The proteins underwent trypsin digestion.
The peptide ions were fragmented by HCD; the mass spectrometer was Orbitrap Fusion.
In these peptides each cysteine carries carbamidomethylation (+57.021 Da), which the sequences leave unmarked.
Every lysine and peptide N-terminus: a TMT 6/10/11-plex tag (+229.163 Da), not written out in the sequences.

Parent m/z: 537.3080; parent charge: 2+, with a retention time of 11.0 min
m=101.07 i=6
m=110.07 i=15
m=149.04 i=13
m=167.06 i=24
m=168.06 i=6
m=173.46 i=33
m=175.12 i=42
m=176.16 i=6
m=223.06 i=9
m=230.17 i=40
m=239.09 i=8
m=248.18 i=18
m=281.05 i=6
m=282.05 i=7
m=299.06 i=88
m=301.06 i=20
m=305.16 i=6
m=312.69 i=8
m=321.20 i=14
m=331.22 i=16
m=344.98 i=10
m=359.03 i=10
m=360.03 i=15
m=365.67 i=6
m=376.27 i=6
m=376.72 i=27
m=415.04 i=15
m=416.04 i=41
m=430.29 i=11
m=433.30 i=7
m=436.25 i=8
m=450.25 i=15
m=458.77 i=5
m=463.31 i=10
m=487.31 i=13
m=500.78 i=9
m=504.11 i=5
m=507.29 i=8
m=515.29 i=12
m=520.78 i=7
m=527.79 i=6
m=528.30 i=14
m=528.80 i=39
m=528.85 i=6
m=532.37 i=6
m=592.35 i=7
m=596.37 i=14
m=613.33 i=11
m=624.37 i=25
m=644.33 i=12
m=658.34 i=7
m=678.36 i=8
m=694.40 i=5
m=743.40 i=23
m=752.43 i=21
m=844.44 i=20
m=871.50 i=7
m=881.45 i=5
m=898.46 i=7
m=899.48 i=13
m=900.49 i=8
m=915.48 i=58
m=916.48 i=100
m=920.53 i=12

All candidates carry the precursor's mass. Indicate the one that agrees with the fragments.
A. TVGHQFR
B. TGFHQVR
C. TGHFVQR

Select A (TVGHQFR). Count the b and y ions that match: 11 for A, 5 for B and 5 for C.

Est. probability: 99%
Labelled peaks:
y1 175.12
y3 450.25
y5 644.33
y6 743.40
b1 331.22
b2 430.29
b3 487.31
b4 624.37
b4++ 312.69
b5 752.43
b5++ 376.72
y2-NH3 305.16
a4 596.37
parent-H2O++ 528.30
parent-NH3++ 528.80
immonium Q 101.07
immonium H 110.07
intact tag 230.17